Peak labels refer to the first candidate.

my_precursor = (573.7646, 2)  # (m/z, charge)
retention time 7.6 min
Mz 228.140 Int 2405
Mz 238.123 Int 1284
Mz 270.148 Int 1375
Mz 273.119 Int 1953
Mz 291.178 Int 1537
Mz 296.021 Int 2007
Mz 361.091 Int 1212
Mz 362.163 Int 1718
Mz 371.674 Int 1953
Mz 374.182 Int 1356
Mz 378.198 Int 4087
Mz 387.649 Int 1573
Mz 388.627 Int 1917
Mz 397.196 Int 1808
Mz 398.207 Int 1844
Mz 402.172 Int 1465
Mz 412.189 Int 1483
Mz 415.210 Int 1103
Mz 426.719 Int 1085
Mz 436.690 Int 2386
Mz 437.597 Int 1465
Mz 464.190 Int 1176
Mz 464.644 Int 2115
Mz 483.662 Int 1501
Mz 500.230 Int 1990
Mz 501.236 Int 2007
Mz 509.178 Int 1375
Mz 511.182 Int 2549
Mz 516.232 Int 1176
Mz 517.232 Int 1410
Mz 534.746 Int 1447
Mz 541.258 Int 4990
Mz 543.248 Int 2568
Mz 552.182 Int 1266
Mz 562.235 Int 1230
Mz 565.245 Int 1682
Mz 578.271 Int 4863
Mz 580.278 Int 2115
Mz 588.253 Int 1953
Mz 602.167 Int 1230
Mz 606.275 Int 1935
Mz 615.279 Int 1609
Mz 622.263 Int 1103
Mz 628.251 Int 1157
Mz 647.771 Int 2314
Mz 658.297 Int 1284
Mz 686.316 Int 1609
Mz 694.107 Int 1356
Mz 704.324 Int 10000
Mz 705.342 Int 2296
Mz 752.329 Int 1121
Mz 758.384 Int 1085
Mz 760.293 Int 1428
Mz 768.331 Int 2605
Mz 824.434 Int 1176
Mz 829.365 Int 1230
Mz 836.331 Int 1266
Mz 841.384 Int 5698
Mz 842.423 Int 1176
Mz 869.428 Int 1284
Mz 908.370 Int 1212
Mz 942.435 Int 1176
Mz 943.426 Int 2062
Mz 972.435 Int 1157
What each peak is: 378.198: y4; 541.258: y5; 704.324: y6; 841.384: y7; 942.435: y8; 500.230: y9^2; 686.316: y6-18; 412.189: y7-18^2; 588.253: b5-18; 464.190: HYY internal; 565.245: THYY internal
Putative peptide: FGTHYYSSGK (0.99)
Mods: none | Error: +0.4 ppm | Intensity explained: 29% | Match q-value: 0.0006 | From protein: Complement component 6, duplicate 2 (LOC116034818, A0A8D0DE00) | Order not fixed by the main ion series: S7-K10

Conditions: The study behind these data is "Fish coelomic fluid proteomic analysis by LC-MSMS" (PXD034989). The peptides come from proteins digested with trypsin. Instrument of acquisition: timsTOF Pro.